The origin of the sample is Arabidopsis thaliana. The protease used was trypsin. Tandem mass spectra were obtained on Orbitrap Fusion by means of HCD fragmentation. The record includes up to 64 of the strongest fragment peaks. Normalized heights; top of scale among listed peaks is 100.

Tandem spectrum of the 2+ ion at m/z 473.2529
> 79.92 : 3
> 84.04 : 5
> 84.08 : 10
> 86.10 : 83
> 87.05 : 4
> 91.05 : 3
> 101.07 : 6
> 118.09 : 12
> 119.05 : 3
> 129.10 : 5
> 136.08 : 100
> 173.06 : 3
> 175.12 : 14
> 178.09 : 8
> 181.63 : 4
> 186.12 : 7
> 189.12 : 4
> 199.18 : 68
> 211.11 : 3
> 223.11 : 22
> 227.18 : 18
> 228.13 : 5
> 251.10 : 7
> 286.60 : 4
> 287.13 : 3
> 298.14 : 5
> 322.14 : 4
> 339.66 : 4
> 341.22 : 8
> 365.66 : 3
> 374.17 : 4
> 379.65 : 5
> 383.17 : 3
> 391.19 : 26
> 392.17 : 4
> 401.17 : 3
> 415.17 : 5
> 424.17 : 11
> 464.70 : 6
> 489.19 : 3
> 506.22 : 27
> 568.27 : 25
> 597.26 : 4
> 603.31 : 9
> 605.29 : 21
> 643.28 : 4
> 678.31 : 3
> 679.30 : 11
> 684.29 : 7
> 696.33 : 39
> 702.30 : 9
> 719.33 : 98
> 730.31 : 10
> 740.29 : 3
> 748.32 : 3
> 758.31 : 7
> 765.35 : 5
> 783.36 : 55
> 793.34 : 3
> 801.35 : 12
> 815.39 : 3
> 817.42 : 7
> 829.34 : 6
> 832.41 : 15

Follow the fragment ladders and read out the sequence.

Charge 2+ and m/z 473.2529 put the neutral mass of the precursor at 944.491 Da.

y series, C-terminal residue first, counted from water plus a proton (19.018):
y1 175.12: +156.10 = R
y3 391.19: +216.07 = possibly D + T, or E + S (order not shown)
y4 506.22: +115.03 = D
y5 605.29: +99.07 = V
y6 719.33: +114.04 = N
y7 832.41: +113.08 = L/I
Mass difference, last y ion to MH+: 113.09 = L/I

b ions, from the N-terminus, starting at a proton (1.007):
b2 227.18: +226.17 = a gap consistent with L/I + L/I
b3 341.22: +114.04 = N

The steps fix LLNVD{216.07}R, where a mass stands for residues that they leave open. L is written for L/I.

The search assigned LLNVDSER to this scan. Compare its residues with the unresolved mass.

216.07 Da is SE, whose residues add up to 216.075.
Whole peptide: calculated 944.493 Da, measured 944.491.

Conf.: almost certain, 99%
Peak identities:
m/z 84.04: imm E-H2O
m/z 86.10: imm L/I
m/z 87.05: imm N
m/z 175.12: y1
m/z 199.18: a2
m/z 227.18: b2
m/z 228.13: internal-LN
m/z 287.13: y2-NH3
m/z 341.22: b3
m/z 374.17: y3-NH3
m/z 391.19: y3
m/z 489.19: y4-NH3
m/z 506.22: y4
m/z 605.29: y5
m/z 702.30: y6-NH3
m/z 719.33: y6
m/z 815.39: y7-NH3
m/z 832.41: y7